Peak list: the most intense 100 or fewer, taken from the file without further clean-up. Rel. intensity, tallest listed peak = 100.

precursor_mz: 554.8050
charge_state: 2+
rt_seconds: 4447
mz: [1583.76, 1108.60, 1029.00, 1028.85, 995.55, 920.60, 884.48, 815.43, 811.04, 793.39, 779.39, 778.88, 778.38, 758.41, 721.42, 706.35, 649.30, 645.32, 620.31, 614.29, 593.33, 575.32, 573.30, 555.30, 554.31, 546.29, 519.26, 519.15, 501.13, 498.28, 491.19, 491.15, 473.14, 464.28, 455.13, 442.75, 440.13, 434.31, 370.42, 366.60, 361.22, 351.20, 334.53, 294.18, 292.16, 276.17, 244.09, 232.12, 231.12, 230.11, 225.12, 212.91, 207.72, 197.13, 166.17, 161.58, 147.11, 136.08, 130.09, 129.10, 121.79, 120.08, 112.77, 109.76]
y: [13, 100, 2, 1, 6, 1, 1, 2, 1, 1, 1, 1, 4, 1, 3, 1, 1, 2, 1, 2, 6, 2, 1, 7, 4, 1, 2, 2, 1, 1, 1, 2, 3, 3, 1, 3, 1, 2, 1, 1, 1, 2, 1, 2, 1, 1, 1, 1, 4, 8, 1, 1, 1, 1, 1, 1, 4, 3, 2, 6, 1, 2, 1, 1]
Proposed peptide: [Gln->pyro-Glu]-QLYKELGFK (very strong, 99%)
Mods: cyclisation to pyroglutamate on the N-terminus
Elemental formula: C54H81N11O14
Theoretical neutral mass: 1107.5964 Da
Precursor error: -0.9 ppm
Bonds covered: 7 of 8
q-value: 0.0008
From protein: Prostamide/prostaglandin F synthase (PRXL2B, Q8TBF2)
Position in protein: 98-106
Species: Homo sapiens
Precursor neutral mass: 1107.595 Da
Peak assignments:
ion	m/z
y1	147.11
y2	294.18
y3	351.20
y4	464.28
y5	593.33
y6	721.42
y6^2	361.22
y7	884.48
y7^2	442.75
b2	225.12
b5	645.32
b6	758.41
b7	815.43
y1-H2O	129.10
y1-NH3	130.09
y2-H2O	276.17
y5-H2O	575.32
a2	197.13
precursor-NH3^2	546.29
precursor	1108.60
Imm-F	120.08
Imm-Y	136.08

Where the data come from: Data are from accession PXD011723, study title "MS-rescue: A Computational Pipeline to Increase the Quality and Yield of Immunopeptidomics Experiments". The sample is from Homo sapiens. Was there a digestion step? No, the peptides were measured without protease treatment. Measured on Orbitrap Fusion Lumos.